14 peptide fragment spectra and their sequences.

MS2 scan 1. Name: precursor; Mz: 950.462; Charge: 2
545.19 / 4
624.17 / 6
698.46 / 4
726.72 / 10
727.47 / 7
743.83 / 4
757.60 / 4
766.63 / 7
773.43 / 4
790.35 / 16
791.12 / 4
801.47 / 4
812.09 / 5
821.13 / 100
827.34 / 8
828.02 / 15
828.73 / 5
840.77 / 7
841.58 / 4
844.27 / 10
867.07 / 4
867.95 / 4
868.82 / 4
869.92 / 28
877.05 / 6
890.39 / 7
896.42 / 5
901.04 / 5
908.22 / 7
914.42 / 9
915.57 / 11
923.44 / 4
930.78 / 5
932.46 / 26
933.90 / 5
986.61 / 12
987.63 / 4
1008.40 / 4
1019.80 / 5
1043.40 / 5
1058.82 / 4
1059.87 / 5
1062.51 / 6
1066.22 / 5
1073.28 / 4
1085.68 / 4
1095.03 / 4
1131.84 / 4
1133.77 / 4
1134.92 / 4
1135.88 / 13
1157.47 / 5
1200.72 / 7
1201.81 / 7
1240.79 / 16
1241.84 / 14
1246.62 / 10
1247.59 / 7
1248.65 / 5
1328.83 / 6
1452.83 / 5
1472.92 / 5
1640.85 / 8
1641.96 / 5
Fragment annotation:
mz,ion
773.43,y9
915.57,y11 +AA
986.61,y12 +A
1085.68,y13 +V
1200.72,y14 +D
1328.83,y16 +GA
1472.92,y18 +GS
1640.85,y20 +PA
821.13,y20^2
901.04,y21^2 +C[+57.0215]
914.42,b10
896.42,b10-H2O
987.63,y12 13C
1641.96,y20 13C
Best candidate: VC[+57.0215]PAGSGADVAAAAAAAAAAEK [good]
Molecular formula: C78H130N24O29S
Share of listed intensity explained: 34%

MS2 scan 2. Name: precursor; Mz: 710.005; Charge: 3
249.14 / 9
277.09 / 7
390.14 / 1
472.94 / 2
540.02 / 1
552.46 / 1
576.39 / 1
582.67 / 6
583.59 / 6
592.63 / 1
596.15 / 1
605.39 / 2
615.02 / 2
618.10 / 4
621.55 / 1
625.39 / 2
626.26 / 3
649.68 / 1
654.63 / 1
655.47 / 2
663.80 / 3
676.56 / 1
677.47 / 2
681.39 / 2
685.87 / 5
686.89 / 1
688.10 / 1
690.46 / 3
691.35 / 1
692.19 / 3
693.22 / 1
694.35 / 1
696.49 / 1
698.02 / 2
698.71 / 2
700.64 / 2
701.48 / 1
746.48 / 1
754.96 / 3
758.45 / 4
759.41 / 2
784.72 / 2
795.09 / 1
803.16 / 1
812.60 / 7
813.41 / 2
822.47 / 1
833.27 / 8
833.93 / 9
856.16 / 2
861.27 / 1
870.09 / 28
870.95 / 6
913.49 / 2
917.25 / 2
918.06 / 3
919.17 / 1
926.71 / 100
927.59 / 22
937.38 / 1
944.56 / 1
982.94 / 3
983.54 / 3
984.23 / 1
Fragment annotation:
mz,ion
605.39,y12^2
690.46,y14^2 +AV
754.96,y15^2 +E
812.60,y16^2 +D
870.09,y17^2 +D
926.71,y18^2 +L
618.10,y18^3
277.09,b2 +YL
249.14,a2
Best candidate: YLLDDEAVMVGGANHSHATK [good]
Molecular formula: C91H142N26O31S
Share of listed intensity explained: 53%

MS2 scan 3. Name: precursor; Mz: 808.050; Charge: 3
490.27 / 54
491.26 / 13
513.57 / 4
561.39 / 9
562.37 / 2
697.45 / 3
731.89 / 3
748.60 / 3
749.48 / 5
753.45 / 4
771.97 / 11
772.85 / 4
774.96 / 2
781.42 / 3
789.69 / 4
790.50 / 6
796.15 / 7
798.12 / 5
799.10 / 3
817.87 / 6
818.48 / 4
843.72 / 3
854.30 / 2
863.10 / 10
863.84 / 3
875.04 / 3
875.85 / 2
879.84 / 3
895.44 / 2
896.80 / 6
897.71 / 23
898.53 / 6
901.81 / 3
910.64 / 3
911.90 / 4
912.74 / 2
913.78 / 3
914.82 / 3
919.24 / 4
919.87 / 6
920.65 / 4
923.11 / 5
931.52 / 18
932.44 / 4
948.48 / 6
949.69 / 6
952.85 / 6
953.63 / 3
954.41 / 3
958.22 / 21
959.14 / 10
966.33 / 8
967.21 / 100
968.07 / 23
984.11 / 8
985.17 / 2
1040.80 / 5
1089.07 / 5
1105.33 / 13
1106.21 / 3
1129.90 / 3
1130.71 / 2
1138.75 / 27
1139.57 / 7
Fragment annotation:
mz,ion
490.27,y4
561.39,y5 +A
753.45,b6
967.21,b17^2
1138.75,b20^2 +PFV
931.52,b16^2 or y8-NH3
491.26,y4 13C
562.37,y5 13C
Best candidate: HEYPIISNASC[+57.0215]TTNC[+57.0215]LAPFVK [good]
Molecular formula: C106H164N28O33S2
Share of listed intensity explained: 42%

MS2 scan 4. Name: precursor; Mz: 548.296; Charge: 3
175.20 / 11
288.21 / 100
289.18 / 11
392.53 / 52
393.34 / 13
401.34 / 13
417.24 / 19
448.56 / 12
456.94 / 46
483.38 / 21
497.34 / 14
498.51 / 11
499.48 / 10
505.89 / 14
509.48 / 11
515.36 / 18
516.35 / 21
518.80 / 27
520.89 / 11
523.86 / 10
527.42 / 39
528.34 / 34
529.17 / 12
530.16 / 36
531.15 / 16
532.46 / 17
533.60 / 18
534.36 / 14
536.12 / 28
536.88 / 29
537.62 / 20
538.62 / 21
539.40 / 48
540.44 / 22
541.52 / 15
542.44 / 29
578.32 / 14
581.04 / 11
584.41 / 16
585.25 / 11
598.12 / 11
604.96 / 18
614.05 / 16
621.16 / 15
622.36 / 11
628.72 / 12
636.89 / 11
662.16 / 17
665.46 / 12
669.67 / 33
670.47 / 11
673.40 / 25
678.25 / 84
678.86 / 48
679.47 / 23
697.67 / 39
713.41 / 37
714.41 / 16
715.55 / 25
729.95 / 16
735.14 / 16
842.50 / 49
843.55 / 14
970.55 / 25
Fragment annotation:
mz,ion
175.20,y1 +R
288.21,y2 +I
417.24,y3 +E
673.40,y5 +KQ
401.34,y6^2 +Q
530.16,y8^2 +EE
581.04,y9^2 +T
715.55,y12^2 +VGL
483.38,b5
584.41,b6 +T
713.41,b7 +E
842.50,b8 +E
970.55,b9 +Q
614.05,b11^2 +KQ
678.25,b12^2 +E
735.14,b13^2 +I
604.96,b11-H2O^2
542.44,precursor-H2O^3
714.41,b7 13C
843.55,b8 13C
Best candidate: GRVGLTEEQKQEIR [firm]
Molecular formula: C68H119N23O24
Share of listed intensity explained: 39%

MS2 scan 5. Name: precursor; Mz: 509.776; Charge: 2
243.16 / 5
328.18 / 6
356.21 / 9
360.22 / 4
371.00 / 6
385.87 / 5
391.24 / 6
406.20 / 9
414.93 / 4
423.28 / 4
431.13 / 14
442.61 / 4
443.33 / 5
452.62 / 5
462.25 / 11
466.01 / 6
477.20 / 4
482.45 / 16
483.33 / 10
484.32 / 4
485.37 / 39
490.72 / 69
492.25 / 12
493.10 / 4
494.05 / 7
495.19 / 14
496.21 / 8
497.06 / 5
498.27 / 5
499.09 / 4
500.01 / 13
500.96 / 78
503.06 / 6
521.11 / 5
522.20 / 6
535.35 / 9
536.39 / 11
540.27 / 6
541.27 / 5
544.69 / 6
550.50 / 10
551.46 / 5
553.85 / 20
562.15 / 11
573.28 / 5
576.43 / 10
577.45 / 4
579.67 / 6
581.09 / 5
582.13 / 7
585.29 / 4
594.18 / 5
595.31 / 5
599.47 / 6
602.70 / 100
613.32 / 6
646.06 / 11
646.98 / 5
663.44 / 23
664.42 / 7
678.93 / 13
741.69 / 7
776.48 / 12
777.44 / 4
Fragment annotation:
mz,ion
406.20,y4
576.43,y6 +AV
663.44,y7 +S
776.48,y8 +L
243.16,b4
356.21,b5 +L
443.33,b6 +S
613.32,b8 +AV
595.31,b8-H2O
328.18,a5
500.96,precursor-H2O^2
577.45,y6 13C
664.42,y7 13C
777.44,y8 13C
Best candidate: GGGALSAVSATK [good]
Molecular formula: C42H75N13O16
Share of listed intensity explained: 25%

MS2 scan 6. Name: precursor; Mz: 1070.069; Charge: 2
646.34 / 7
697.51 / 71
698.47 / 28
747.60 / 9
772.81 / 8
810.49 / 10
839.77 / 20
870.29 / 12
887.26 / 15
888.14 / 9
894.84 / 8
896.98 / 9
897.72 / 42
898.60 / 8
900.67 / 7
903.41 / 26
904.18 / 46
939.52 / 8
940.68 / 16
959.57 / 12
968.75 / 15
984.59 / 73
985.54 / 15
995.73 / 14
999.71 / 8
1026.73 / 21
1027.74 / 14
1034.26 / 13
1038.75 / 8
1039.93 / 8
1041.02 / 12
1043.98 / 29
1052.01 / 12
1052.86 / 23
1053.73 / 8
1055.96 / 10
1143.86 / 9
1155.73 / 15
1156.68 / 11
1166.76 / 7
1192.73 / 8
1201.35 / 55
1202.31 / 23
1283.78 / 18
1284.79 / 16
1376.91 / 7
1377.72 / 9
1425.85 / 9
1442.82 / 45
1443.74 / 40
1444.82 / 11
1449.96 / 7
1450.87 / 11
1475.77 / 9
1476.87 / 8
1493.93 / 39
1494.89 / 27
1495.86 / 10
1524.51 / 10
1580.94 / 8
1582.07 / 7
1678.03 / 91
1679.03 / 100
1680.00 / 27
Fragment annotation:
mz,ion
697.51,y7
810.49,y8 +I
897.72,y9 +S
1026.73,y10 +E
1155.73,y11 +E
1283.78,y12 +Q
1493.93,y14 +PI
747.60,y14^2
1580.94,y15 +S
1678.03,y16 +P
839.77,y16^2
646.34,b6
984.59,b9 +PIQ
1442.82,b13
1425.85,b13-NH3
698.47,y7 13C
898.60,y9 13C
985.54,b9 13C
1027.74,y10 13C
1156.68,y11 13C
1284.79,y12 13C
1443.74,b13 13C
1494.89,y14 13C
1582.07,y15 13C
1679.03,y16 13C
Best candidate: GFEKPSPIQEESIPIALAGR [firm]
Molecular formula: C96H155N25O30
Share of listed intensity explained: 58%

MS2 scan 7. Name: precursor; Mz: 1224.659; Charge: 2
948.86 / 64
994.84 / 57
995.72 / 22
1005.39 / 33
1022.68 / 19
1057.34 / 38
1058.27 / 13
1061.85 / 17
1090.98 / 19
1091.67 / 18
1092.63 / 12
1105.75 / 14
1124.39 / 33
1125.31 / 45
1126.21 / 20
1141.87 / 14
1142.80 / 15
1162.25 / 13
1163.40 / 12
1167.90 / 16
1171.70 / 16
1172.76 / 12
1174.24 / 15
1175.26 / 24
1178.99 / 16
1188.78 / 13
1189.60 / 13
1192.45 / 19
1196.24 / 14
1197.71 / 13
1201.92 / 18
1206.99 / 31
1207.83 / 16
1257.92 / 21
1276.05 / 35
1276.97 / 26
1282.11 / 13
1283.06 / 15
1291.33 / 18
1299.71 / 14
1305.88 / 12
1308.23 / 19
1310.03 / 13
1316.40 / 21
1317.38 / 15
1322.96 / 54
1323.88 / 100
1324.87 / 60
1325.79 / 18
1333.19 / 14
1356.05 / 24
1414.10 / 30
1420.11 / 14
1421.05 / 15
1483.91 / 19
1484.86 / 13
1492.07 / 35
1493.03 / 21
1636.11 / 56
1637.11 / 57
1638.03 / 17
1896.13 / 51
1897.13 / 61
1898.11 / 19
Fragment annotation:
mz,ion
1141.87,y10
1483.91,y13 +NLD
1896.13,y17
948.86,y17^2
1005.39,y18^2 +L
1061.85,y19^2 +I
1192.45,b10
1022.68,y9-H2O
1484.86,y13 13C
1897.13,y17 13C
Best candidate: YYILPDSLNLDTLLVDIDKPK [good]
Molecular formula: C114H182N24O35
Share of listed intensity explained: 19%

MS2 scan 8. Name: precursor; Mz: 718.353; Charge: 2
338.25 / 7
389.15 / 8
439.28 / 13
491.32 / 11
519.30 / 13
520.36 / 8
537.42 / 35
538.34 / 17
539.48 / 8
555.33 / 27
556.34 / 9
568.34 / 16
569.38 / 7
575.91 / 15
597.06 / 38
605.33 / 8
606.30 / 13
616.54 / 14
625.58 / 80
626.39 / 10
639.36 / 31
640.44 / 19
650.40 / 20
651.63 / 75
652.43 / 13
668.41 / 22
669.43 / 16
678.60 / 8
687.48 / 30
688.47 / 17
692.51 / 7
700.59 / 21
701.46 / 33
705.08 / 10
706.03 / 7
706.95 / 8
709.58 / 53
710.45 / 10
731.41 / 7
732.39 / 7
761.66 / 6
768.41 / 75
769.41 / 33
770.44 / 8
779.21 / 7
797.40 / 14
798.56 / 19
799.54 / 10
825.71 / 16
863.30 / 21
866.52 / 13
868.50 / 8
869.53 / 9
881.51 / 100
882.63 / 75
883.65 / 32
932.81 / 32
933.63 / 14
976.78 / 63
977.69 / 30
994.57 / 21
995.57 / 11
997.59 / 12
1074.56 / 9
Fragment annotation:
mz,ion
338.25,y2 +YR
439.28,y3 +T
568.34,y4 +E
639.36,y5 +A
768.41,y6 +E
881.51,y7 +I
994.57,y8 +L
597.06,y10^2 +PT
625.58,y11^2 +G
555.33,b6
668.41,b7 +I
797.40,b8 +E
868.50,b9 +A
997.59,b10 +E
650.40,b7-H2O
709.58,precursor-H2O^2
556.34,b6 13C
569.38,y4 13C
769.41,y6 13C
995.57,y8 13C
Best candidate: GEGPTLIEAETYR [firm]
Molecular formula: C62H98N16O23
Share of listed intensity explained: 43%

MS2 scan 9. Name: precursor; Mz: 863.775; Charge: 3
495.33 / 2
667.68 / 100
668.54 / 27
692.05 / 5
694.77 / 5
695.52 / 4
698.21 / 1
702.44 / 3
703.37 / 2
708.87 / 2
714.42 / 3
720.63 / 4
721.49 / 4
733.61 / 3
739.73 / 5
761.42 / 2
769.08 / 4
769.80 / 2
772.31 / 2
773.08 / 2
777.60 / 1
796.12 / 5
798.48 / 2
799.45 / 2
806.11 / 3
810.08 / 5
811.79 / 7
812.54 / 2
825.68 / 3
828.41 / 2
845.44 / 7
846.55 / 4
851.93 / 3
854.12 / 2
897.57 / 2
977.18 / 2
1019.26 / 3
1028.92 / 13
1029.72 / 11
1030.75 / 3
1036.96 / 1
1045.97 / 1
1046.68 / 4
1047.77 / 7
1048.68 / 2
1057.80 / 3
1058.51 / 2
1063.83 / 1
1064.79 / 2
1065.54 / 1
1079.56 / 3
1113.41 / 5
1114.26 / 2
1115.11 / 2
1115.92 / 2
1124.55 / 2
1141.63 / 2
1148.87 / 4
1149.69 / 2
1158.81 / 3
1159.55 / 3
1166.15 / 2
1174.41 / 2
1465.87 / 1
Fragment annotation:
mz,ion
897.57,y10
733.61,y15^2
1019.26,y21^2
1047.77,y22^2 +G
1148.87,y24^2 +AM
667.68,b14^2
Best candidate: GVHAMGGMAAQIPIKDDPAANAAALAK [good]
Molecular formula: C111H185N33O34S2
Share of listed intensity explained: 37%

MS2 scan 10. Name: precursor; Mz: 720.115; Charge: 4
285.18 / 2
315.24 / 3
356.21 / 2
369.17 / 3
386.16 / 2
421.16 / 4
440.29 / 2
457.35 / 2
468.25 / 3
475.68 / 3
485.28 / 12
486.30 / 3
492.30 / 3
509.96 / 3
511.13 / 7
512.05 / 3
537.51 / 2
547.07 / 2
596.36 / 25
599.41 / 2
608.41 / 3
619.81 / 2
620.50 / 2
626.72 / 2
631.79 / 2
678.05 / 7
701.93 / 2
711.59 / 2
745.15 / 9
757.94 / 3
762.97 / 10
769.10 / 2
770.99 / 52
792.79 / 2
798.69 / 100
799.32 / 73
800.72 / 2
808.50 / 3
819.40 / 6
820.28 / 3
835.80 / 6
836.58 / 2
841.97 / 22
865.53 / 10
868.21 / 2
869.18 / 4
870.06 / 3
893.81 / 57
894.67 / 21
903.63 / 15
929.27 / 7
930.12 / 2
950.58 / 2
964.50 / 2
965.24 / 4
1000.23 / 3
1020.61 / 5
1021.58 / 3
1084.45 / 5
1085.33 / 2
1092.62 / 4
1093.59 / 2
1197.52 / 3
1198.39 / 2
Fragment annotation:
mz,ion
745.15,y14^2
893.81,y17^2 +PAE
596.36,y17^3
929.27,y18^2 +A
1000.23,y20^2 +AA
798.69,y24^3
865.53,y26^3 +AE
285.18,b3 +AVN
356.21,b4 +A
485.28,b5 +E
950.58,b10
1092.62,b12 +AA
468.25,b5-NH3
799.32,b17-H2O^2
486.30,b5 13C
1093.59,b12 13C
Best candidate: AVNAEPEPAAAAPAEPEPAKPEPPKAAEK [firm]
Molecular formula: C127H201N33O43
Share of listed intensity explained: 56%

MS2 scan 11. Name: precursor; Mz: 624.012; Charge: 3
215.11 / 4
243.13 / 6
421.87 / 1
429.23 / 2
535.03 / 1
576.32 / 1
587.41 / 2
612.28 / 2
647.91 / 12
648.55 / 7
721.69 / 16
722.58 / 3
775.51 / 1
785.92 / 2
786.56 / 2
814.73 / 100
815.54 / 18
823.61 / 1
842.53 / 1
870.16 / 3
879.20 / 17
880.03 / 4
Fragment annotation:
mz,ion
647.91,y11^2
721.69,y12^2 +F
814.73,y14^2 +GE
879.20,y15^2 +E
243.13,b2 +IE
429.23,b4 +GE
576.32,b5 +F
870.16,y15-H2O^2
215.11,a2
Best candidate: IEGEFPELLPIKESLR [good]
Molecular formula: C86H140N20O26
Share of listed intensity explained: 77%

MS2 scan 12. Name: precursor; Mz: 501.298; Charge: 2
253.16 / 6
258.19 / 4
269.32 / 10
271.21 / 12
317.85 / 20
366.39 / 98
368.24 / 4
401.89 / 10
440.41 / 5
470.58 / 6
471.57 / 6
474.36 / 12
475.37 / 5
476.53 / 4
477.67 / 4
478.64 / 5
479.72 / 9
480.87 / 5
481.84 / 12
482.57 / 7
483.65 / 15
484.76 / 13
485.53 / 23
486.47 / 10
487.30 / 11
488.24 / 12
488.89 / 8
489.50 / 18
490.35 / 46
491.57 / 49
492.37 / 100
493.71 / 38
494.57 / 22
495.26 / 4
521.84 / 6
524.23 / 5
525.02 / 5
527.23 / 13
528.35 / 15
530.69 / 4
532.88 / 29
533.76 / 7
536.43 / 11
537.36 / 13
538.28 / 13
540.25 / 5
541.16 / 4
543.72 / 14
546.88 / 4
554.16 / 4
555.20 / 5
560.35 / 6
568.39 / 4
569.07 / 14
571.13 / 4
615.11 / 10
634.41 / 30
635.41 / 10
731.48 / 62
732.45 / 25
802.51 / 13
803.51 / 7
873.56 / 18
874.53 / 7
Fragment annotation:
mz,ion
440.41,y4
537.36,y5 +P
269.32,y5^2
634.41,y6 +P
317.85,y6^2
731.48,y7 +P
366.39,y7^2
802.51,y8 +A
401.89,y8^2
873.56,y9 +A
271.21,b3 +KAA
368.24,b4 +P
253.16,b3-H2O
492.37,precursor-H2O^2
635.41,y6 13C
732.45,y7 13C
803.51,y8 13C
874.53,y9 13C
Best candidate: KAAPPPPPAR [good]
Molecular formula: C46H76N14O11
Share of listed intensity explained: 46%

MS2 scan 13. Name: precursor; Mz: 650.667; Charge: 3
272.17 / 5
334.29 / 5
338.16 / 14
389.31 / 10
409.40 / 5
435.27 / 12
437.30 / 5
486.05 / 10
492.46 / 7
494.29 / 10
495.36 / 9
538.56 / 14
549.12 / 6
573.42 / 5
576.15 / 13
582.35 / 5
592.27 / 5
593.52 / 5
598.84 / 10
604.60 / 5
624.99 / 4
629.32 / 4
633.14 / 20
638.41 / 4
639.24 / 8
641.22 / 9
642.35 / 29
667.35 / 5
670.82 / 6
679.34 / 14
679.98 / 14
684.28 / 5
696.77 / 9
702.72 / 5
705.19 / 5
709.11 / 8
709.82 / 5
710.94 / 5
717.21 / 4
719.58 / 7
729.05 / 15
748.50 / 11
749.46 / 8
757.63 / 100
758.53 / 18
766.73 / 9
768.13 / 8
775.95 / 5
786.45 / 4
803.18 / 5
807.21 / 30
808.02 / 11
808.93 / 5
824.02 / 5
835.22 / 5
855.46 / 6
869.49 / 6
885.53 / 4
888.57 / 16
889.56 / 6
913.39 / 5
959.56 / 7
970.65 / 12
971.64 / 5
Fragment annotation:
mz,ion
667.35,y6
869.49,y8 +SD
435.27,y8^2
729.05,y13^2
757.63,y14^2 +G
807.21,y15^2 +V
538.56,y15^3
338.16,b3 +[-17.0265]-QLI
437.30,b4 +V
494.29,b5 +G
593.52,b6 +V
642.35,b12^2
679.34,y12^2 or a7
Best candidate: [-17.0265]-QLIVGVNKMDSDTAGYKK [firm]
Molecular formula: C85H140N22O28S
Share of listed intensity explained: 41%

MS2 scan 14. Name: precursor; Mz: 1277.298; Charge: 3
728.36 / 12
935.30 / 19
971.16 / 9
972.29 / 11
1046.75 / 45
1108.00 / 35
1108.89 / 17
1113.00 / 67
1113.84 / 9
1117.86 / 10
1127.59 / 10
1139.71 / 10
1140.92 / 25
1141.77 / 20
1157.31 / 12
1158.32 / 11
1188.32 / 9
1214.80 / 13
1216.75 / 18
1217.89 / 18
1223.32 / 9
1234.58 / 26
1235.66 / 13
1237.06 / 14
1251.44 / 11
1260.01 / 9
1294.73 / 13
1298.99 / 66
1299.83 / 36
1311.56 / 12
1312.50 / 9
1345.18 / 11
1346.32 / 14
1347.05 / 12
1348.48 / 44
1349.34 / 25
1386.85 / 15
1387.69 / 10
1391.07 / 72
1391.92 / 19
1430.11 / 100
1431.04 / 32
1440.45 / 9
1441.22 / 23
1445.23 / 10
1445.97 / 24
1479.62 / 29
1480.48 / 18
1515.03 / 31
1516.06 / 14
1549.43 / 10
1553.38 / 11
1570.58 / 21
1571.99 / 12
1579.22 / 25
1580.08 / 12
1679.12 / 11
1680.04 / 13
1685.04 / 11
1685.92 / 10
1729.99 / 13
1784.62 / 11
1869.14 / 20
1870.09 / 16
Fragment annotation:
mz,ion
1113.00,y10
1869.14,y18
935.30,y18^2
1157.31,y22^2
1214.80,y23^2 +D
1298.99,y25^2 +PA
1348.48,y26^2 +V
1430.11,y27^2 +Y
1479.62,y28^2 +V
1515.03,y29^2 +A
1579.22,y30^2 +Q
1234.58,b12
1216.75,b12-H2O
1679.12,y32^2 or b33^2
1113.84,y10 13C
1235.66,b12 13C
1870.09,y18 13C
Best candidate: DGSITSIQAVYVPADDLTDPAPATTFAHLDATTVLSR [good]
Molecular formula: C168H265N43O59
Share of listed intensity explained: 40%

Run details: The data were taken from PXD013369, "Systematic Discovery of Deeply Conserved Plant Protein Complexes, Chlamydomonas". The sample was obtained from Chlamydomonas reinhardtii. Digestion: trypsin. Fragment masses are of low resolution, good to about 0.5 m/z.